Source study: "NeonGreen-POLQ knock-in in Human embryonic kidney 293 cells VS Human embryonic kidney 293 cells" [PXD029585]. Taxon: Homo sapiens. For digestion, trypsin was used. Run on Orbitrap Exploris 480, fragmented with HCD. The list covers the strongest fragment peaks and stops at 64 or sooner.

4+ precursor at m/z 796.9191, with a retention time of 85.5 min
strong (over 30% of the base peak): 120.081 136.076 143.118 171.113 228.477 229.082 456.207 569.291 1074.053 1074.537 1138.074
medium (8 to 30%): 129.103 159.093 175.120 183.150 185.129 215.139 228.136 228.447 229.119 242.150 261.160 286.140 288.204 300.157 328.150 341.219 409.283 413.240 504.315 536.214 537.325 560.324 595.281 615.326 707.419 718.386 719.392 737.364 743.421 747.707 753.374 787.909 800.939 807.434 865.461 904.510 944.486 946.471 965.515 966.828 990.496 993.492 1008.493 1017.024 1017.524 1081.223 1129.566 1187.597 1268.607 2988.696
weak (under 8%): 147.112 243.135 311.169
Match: AVELLGDIVQNCSLEDSQIEKERDVILR (confidence 90%)
Mods: none; Elemental formula: C135H230N38O48S; Error: +0.9 ppm; Share of listed intensity explained: 33%; Bond coverage: 12 of 27; Order taken from the database: A1-V2, L5-V9, S13-L14, S17-I26
What each peak is:
y(1) +R: 175.120
y(2) +L: 288.204
y(12) 2+: 743.421
y(13) 2+ +D: 800.939
y(14) 2+ +E: 865.461
y(16) 2+ +SL: 965.515
y(17) 2+ +C: 1017.024
y(18) 2+ +N: 1074.053
y(19) 2+ +Q: 1138.074
b(2) +AV: 171.113
b(3) +E: 300.157
b(4) +L: 413.240
y(19)-NH3 2+: 1129.566
a(2): 143.118
int LGD: 286.140
int IVQ: 341.219
y(17) 2+ isotope: 1017.524